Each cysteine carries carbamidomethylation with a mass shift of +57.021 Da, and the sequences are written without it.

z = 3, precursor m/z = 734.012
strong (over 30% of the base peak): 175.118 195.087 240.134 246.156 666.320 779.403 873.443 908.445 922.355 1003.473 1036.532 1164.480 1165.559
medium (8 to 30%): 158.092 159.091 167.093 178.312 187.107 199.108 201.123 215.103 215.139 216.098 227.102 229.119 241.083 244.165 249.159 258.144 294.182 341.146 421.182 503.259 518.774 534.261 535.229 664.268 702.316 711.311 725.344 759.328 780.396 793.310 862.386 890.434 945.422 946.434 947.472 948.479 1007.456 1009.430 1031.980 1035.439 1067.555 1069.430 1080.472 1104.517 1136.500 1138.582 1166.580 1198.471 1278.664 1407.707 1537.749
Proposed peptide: HGPENEEELEKELYQEAR
Match confidence: 0.99
PTMs: none; Elemental formula: C93H142N26O36; Matched intensity: 63%; Bonds covered: 15 of 17; Taxon: Zalophus californianus; Observed mass: 2199.014 Da; Residues whose order the peaks leave open: P3-E4, Q15-E16
Interpreted peaks: 175.118 [y1 +R] | 246.156 [y2 +A] | 503.259 [y4 +QE] | 666.320 [y5 +Y] | 779.403 [y6 +L] | 908.445 [y7 +E] | 1036.532 [y8 +K] | 518.774 [y8^2] | 1278.664 [y10 +LE] | 1407.707 [y11 +E] | 1003.473 [y16^2] | 1031.980 [y17^2 +G] | 195.087 [b2 +HG] | 421.182 [b4 +PE] | 535.229 [b5 +N] | 664.268 [b6 +E] | 793.310 [b7 +E] | 922.355 [b8 +E] | 1035.439 [b9 +L] | 1164.480 [b10 +E] | 711.311 [b12^2 +KE] | 158.092 [y1-NH3] | 946.434 [y15-NH3^2] | 167.093 [a2] | 199.108 [internal PE-CO] | 227.102 [internal PE] | 240.134 [internal EK-H2O] | 258.144 [internal EK] | 341.146 [internal PEN]

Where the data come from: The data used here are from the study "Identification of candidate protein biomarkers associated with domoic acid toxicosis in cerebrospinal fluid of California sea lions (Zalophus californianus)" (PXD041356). The sample material stems from Zalophus californianus. Recorded for this sample: material: cerebrospinal fluid; setting: stranded animals in rehabilitation, collected post-mortem. Proteins were cut into peptides with trypsin. The mass spectrometer was Orbitrap Fusion Lumos.